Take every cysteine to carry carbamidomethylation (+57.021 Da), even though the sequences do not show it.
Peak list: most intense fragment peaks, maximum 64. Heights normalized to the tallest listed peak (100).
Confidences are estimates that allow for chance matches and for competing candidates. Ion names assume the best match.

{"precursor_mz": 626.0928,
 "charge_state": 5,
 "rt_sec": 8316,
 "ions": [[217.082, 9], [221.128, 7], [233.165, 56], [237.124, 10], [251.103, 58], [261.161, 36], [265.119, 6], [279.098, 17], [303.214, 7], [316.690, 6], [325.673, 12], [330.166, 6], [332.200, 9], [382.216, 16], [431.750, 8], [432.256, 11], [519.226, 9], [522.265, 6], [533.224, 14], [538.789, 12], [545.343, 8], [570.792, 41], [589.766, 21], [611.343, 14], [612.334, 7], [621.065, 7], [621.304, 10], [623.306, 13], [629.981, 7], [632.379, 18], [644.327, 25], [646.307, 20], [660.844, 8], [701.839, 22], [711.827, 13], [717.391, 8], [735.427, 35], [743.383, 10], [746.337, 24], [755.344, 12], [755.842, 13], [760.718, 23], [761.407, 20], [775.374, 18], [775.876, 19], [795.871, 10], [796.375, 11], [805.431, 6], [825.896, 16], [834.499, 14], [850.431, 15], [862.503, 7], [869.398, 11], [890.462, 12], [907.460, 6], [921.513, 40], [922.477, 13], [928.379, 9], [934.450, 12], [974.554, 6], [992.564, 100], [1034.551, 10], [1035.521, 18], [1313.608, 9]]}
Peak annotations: 251.103: a2 | 279.098: b2 | 522.265: y8(2+) | 538.789: y9-CH4SO(2+) | 570.792: y9(2+) | 644.327: y10(2+) | 701.839: y11(2+) | 775.374: y12(2+) | 775.876: y12(2+) iso1 | 825.896: y13(2+) | 1313.608: b11
Interpretation: DYTYSRLLGDEYTFDFPPHHHM[+15.9949]IQK (0.90)
PTMs: oxidation on M22
Molecular formula: C143H200N36O42S
Monoisotopic mass: 3125.4342 Da
Precursor error: -2.1 ppm
Share of listed intensity explained: 23%
Bond coverage: 8 of 24
Taxon: Mus musculus
Observed mass: 3125.428 Da
Likely co-fragmented peptide: FLASVSTVLTSK (2+), giving 261.161: b2 | 332.200: b3 | 735.427: y7 | 834.499: y8 | 992.564: y10

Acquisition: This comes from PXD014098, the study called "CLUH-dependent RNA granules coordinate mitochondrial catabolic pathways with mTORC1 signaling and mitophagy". Source species: Mus musculus. Recorded for this sample: material: primary hepatocytes; genotype: liver-specific Cluh knockout. Enzymatic digestion was performed using trypsin. For these measurements the instrument was Q Exactive and fragmentation was done by HCD.